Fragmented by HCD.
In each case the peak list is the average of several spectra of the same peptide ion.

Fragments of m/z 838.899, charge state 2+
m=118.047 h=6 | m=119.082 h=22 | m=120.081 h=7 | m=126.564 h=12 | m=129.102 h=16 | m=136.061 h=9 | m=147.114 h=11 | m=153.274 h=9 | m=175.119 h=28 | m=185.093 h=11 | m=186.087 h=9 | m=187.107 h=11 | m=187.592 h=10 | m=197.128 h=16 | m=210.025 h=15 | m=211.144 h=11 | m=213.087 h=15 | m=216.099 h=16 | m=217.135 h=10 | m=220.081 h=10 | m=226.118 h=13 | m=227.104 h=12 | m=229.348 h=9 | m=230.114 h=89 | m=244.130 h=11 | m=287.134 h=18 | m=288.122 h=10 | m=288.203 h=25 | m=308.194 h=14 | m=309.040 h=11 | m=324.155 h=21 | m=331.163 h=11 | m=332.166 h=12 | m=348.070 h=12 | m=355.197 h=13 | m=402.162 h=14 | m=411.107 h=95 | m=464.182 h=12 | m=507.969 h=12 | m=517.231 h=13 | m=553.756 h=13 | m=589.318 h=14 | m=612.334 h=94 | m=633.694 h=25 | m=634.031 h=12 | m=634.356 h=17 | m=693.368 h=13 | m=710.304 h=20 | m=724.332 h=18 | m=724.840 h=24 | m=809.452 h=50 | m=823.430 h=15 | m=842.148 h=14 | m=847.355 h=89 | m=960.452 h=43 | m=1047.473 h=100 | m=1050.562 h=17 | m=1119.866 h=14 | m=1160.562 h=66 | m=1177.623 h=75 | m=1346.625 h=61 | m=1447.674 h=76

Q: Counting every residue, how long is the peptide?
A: Residue count: 14.

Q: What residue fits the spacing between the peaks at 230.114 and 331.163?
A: A gap of 101.049 fits threonine (T), residue mass 101.048.

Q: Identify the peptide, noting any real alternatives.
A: TQTGELSIHC(cam)TE(diox)LR
Est. probability: 99%

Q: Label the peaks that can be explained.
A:
ion	m/z
y8	1047.473
b2	230.114
y6	847.355
y12	1447.674
y9	1160.562
y11	1346.625
y7	960.452
y1	175.119
y2	288.203
y12²⁺ iso1	724.840
y5	710.304
internal-QTG	287.134
y12²⁺	724.332
b2-NH3	213.087
b5	517.231
b3	331.163
internal-TGE	288.122

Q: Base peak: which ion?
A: The peak at m/z 1047.473 is assigned to y8, which represents the last 8 residues (SIHCTELR), charge 1+.

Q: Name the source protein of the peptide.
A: Lysine--tRNA ligase, heat inducible (lysU, P0A8N5), residues 131 to 144.